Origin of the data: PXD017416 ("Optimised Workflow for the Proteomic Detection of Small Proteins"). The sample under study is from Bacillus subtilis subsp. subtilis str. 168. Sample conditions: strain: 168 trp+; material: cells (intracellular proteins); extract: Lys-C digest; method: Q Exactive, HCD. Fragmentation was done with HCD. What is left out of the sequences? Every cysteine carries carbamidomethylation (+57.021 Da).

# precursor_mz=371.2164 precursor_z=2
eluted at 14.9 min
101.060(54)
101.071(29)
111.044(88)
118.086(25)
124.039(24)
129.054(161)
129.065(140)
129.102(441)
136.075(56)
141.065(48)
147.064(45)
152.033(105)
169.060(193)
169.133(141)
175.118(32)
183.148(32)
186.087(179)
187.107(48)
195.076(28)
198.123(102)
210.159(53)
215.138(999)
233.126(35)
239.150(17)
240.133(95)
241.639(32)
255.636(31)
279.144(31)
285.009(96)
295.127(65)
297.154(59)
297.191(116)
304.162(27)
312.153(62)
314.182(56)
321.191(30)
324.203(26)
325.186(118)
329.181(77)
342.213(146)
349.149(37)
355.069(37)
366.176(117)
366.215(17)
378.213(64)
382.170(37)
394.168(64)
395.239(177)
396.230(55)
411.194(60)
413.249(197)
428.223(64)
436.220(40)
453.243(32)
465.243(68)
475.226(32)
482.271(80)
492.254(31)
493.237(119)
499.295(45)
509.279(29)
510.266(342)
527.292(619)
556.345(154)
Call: GQKVNPV
Chance of being right: 95%
Elemental formula: C32H56N10O10
Mass error: +0.2 ppm
Bond coverage: 5 of 6
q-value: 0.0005
Protein's organism: Bacillus subtilis
Specificity: one end was not made by the enzyme
Matched peaks: y1 at 118.09, y2 at 215.14, y3 at 329.18, y5 at 556.35, b2 at 186.09, b3 at 314.18, b4 at 413.25, b5 at 527.29, y3-NH3 at 312.15, b2-NH3 at 169.06, b3-NH3 at 297.15, b4-H2O at 395.24, b4-H2O(2+) at 198.12, b5-H2O at 509.28, b5-NH3 at 510.27, b5-NH3(2+) at 255.64, b6-NH3(2+) at 304.16, a5 at 499.30, internal KVN at 342.21, imm Q at 101.07